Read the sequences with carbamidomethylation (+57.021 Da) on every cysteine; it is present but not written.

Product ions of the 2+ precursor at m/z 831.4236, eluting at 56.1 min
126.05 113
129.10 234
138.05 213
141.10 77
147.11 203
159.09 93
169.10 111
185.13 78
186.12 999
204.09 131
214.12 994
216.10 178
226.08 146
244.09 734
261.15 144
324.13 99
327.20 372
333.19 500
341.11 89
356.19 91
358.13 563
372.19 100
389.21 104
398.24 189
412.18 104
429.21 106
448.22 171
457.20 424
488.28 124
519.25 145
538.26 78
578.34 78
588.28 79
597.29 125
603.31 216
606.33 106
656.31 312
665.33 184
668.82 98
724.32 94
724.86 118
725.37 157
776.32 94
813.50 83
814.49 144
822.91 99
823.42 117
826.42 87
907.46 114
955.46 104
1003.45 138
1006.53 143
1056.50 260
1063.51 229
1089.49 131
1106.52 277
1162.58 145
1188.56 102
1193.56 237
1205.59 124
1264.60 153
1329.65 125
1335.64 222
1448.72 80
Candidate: NVIAAHTEAVHADWK, 99%
Formula: C74H112N22O22
Monoisotopic mass: 1660.8322 Da
Precursor error: +0.3 ppm
Share of listed intensity explained: 56%
Bond coverage: 13 of 14
Organism: Sparus aurata
Observed mass: 1660.833 Da
Order taken from the database: N1-V2
What each peak is: [(186.12, "a2"), (214.12, "b2"), (333.19, "y2"), (327.20, "b3"), (656.31, "y5"), (1056.50, "y9"), (1193.56, "y10"), (129.10, "y1-H2O"), (1335.64, "y12"), (147.11, "y1"), (398.24, "b4"), (665.33, "b13(2+)"), (448.22, "y3"), (725.37, "y13(2+) 13C"), (1264.60, "y11"), (519.25, "y4"), (1006.53, "b10"), (597.29, "y10(2+)"), (1329.65, "b13"), (724.86, "y13(2+)"), (823.42, "precursor-NH3(2+) 13C"), (907.46, "b9"), (606.33, "b6"), (955.46, "y8"), (324.13, "internal HAD"), (822.91, "precursor-NH3(2+)"), (159.09, "immonium W"), (826.42, "y7"), (1448.72, "y13"), (588.28, "y10-H2O(2+)"), (185.13, "internal IA"), (578.34, "a6")]

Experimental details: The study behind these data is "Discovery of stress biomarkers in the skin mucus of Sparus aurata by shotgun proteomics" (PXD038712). Species: Sparus aurata. The sample: material: skin mucus; treatment: hypoxia. Peptides were generated by digestion with trypsin. Spectra were acquired on Q Exactive.